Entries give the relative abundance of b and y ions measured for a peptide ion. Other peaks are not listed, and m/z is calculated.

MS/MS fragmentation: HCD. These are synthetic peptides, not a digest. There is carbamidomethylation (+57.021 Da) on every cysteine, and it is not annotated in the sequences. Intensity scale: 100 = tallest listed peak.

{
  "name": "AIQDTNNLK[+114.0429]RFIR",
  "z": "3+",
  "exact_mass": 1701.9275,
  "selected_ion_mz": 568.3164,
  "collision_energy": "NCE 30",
  "ms2": [[175.119, 4, "y1"], [185.128, 8, "b2"], [313.187, 1, "b3"], [473.801, 1, "y6 2+"], [530.822, 2, "y7 2+"], [587.844, 3, "y8 2+"], [638.368, 20, "y9 2+"], [695.881, 35, "y10 2+"], [759.910, 100, "y11 2+"], [816.452, 2, "y12 2+"]]
}

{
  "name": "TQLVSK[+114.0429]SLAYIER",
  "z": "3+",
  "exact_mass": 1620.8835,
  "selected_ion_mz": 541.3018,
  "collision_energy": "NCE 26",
  "ms2": [[175.119, 8, "y1"], [230.114, 79, "b2"], [290.658, 6, "y4 2+"], [304.162, 8, "y2"], [326.177, 4, "y5 2+"], [343.198, 33, "b3"], [417.246, 26, "y3"], [426.235, 5, "y7 2+"], [442.266, 14, "b4"], [486.280, 7, "b8 2+"], [529.298, 8, "b5"], [547.304, 16, "y8 2+"], [580.309, 68, "y4"], [590.820, 49, "y9 2+"], [640.354, 36, "y10 2+"], [651.346, 100, "y5"], [696.896, 72, "y11 2+"], [760.925, 5, "y12 2+"], [764.430, 23, "y6"], [851.462, 41, "y7"], [858.468, 6, "b7"], [1180.632, 12, "y9"]]
}

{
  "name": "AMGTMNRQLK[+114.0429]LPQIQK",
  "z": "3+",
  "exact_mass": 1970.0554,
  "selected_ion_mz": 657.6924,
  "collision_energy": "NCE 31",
  "ms2": [[147.113, 12, "y1"], [203.085, 13, "b2"], [260.106, 5, "b3"], [275.171, 6, "y2"], [307.187, 3, "y5 2+"], [361.154, 4, "b4"], [388.255, 6, "y3"], [502.244, 3, "b9 2+"], [613.367, 47, "y5"], [683.420, 5, "y10 2+"], [726.451, 12, "y6"], [740.441, 10, "y11 2+"], [805.962, 15, "y12 2+"], [856.485, 9, "y13 2+"], [884.996, 100, "y14 2+"], [950.516, 6, "y15 2+"], [968.589, 4, "y7"], [1003.481, 4, "b9"]]
}

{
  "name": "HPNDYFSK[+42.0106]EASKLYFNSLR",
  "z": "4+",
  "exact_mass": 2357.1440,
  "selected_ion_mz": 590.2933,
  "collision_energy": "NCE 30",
  "ms2": [[175.119, 11, "y1"], [235.119, 27, "b2"], [288.203, 4, "y2"], [318.677, 3, "y5 2+"], [375.235, 19, "y3"], [464.189, 30, "b4"], [489.278, 49, "y4"], [499.940, 11, "y12 3+"], [516.233, 2, "b8 2+"], [520.798, 10, "y8 2+"], [528.951, 8, "y13 3+"], [564.314, 19, "y9 2+"], [599.833, 64, "y10 2+"], [627.252, 85, "b5"], [636.346, 74, "y5"], [664.354, 100, "y11 2+"], [749.407, 54, "y12 2+"], [774.321, 53, "b6"], [780.378, 15, "b13 2+"], [792.923, 88, "y13 2+"], [799.410, 61, "y6"], [861.353, 29, "b7"], [861.910, 3, "b14 2+"], [866.457, 11, "y14 2+"], [912.494, 43, "y7"], [1031.458, 4, "b8"], [1040.589, 4, "y8"], [1127.621, 7, "y9"], [1198.658, 6, "y10"], [1318.570, 8, "b11"], [1327.700, 4, "y11"]]
}

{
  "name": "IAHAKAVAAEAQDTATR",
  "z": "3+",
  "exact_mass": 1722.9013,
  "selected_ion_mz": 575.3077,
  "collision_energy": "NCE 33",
  "ms2": [[175.119, 33, "y1"], [185.128, 7, "b2"], [224.629, 2, "y4 2+"], [276.167, 20, "y2"], [296.682, 3, "b6 2+"], [322.187, 45, "b3"], [346.172, 1, "y6 2+"], [346.216, 3, "b7 2+"], [347.204, 25, "y3"], [381.735, 7, "b8 2+"], [393.224, 25, "b4"], [417.253, 6, "b9 2+"], [448.251, 100, "y4"], [481.775, 5, "b10 2+"], [517.293, 2, "b11 2+"], [521.319, 8, "b5"], [563.278, 92, "y5"], [592.357, 25, "b6"], [691.337, 62, "y6"], [762.374, 70, "y7"], [833.499, 13, "b9"], [891.417, 32, "y8"], [962.454, 20, "y9"], [1033.491, 13, "y10"], [1132.559, 3, "y11"], [1203.596, 4, "y12"], [1331.691, 2, "y13"]]
}

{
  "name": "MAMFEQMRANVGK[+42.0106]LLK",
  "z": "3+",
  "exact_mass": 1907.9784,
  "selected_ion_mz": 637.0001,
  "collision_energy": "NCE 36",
  "ms2": [[147.113, 55, "y1"], [203.085, 100, "b2"], [260.197, 51, "y2"], [334.125, 19, "b3"], [373.281, 28, "y3"], [543.386, 5, "y4"], [586.353, 7, "y10 2+"], [600.408, 23, "y5"], [650.382, 18, "y11 2+"], [714.903, 40, "y12 2+"], [788.437, 56, "y13 2+"], [853.958, 45, "y14 2+"], [884.556, 10, "y8"], [889.476, 39, "y15 2+"]]
}